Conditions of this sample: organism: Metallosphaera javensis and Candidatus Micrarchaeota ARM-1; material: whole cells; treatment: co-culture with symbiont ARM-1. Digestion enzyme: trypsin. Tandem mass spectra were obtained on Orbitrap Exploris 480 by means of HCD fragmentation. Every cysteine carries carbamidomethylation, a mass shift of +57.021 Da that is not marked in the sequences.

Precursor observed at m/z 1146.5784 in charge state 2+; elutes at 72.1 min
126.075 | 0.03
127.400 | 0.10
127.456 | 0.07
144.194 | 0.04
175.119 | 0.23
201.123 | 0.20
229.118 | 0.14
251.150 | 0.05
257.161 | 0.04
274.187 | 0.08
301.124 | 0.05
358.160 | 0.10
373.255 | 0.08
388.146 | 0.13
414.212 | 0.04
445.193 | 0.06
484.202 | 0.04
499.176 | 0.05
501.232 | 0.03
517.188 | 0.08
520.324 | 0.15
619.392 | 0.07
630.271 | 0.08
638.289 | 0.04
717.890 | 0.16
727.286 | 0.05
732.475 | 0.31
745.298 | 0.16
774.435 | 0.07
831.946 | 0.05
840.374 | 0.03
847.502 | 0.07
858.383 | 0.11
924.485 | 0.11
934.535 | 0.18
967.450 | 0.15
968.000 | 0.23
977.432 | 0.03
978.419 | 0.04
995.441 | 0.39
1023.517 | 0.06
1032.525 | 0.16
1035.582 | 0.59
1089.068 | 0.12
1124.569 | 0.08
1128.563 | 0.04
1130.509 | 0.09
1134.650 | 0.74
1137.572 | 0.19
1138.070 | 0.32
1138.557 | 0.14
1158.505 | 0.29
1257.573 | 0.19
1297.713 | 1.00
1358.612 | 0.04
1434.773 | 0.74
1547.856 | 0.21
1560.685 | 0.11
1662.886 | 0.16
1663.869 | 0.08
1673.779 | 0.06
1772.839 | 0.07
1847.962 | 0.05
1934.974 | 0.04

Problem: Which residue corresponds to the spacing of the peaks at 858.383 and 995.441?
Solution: gap=137.058; residue=histidine (H); residue mass=137.059

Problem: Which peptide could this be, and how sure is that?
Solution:
#1 DIESGQDLHYVTSDLVFVVR (prob. 0.99)

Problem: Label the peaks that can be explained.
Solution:
y1: 175.119
a2: 201.123
b2: 229.118
internal LH: 251.150
y2-17: 257.161
y2: 274.187
b3: 358.160
y3: 373.255
internal SGQD: 388.146
internal LHY: 414.212
b4: 445.193
b5-18: 484.202
y4: 520.324
y5: 619.392
b6: 630.271
y12^2: 717.890
b7-18: 727.286
y6: 732.475
b7: 745.298
y13^2: 774.435
y14^2: 831.946
b8-18: 840.374
y7: 847.502
b8: 858.383
y16^2: 924.485
y8: 934.535
a9: 967.450
y17^2: 968.000
b9-18: 977.432
b9-17: 978.419
b9: 995.441
y18-18^2: 1023.517
y18^2: 1032.525
y9: 1035.582
y19^2: 1089.068
a10: 1130.509
y10: 1134.650
parent-18^2: 1137.572
parent-17^2: 1138.070
b10: 1158.505
b11: 1257.573
y11: 1297.713
b12: 1358.612
y12: 1434.773
y13: 1547.856
b14: 1560.685
y14: 1662.886
b16: 1772.839
y16: 1847.962

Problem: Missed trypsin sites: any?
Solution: It has none.

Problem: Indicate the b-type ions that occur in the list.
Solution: b2, b3, b4, b6, b7, b8, b9, b10, b11, b12, b14 and b16.

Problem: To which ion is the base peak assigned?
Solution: Identity of m/z 1297.713: y11 - the last 11 residues (YVTSDLVFVVR), charge 1+.

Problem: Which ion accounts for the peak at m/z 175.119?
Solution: The ion y1 gives the peak at m/z 175.119; it corresponds to the last residue (R), charge 1+.